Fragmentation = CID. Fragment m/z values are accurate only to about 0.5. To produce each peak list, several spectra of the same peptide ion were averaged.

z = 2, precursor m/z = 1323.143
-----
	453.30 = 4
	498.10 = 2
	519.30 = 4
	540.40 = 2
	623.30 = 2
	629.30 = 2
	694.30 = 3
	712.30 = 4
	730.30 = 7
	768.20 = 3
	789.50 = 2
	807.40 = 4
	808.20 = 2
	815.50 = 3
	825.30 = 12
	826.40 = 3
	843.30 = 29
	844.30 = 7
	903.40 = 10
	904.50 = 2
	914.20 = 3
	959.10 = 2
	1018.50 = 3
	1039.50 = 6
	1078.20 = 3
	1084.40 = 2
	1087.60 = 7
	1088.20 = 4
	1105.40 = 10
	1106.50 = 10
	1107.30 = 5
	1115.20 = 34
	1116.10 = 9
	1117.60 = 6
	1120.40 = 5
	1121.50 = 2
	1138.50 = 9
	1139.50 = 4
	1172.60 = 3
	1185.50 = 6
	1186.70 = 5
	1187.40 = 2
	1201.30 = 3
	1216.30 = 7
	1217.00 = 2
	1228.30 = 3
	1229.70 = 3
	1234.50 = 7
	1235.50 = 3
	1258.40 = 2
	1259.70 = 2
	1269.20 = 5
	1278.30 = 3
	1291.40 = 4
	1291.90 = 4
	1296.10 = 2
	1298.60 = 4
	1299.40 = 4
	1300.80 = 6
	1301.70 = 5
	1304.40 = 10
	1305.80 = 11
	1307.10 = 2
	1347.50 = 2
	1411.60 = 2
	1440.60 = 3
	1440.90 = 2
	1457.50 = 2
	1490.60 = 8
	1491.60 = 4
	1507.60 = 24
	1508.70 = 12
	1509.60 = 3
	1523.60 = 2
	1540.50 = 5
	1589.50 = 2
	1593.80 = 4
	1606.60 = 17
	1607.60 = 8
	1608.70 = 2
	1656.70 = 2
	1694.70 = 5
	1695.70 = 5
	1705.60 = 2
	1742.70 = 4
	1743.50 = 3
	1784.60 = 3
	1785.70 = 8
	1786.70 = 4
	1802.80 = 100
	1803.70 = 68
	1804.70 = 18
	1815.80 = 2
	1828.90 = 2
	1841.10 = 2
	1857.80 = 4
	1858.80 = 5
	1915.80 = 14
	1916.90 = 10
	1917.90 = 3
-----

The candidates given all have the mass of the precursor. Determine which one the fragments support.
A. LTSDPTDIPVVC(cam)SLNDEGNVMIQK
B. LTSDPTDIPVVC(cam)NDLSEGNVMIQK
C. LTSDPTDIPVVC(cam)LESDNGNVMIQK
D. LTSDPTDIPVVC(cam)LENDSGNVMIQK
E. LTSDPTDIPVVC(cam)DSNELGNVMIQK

C, i.e. LTSDPTDIPVVC(cam)LESDNGNVMIQK.

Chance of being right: 99%
Identified fragments: {"1802.80": "y16", "1803.70": "y16 13C", "1115.20": "y20²⁺", "843.30": "b8", "1507.60": "y13", "1606.60": "y14", "1915.80": "y17", "1508.70": "y13 13C", "825.30": "b8-H2O", "1105.40": "y10", "903.40": "y8", "1916.90": "y17 13C", "1138.50": "b11", "1607.60": "y14 13C", "1785.70": "y16-NH3", "1490.60": "y13-NH3", "1234.50": "y11", "730.30": "b7", "844.30": "b8 13C", "1039.50": "b10", "1786.70": "y16-NH3 13C", "1139.50": "b11 13C", "1298.60": "b12", "712.30": "b7-H2O", "1742.70": "b16", "519.30": "y4", "1491.60": "y13-NH3 13C", "1172.60": "y21²⁺", "1235.50": "y11 13C", "826.40": "b8-H2O 13C", "1018.50": "y9", "1743.50": "b16 13C", "904.50": "y8 13C", "1347.50": "y12", "1411.60": "b13"}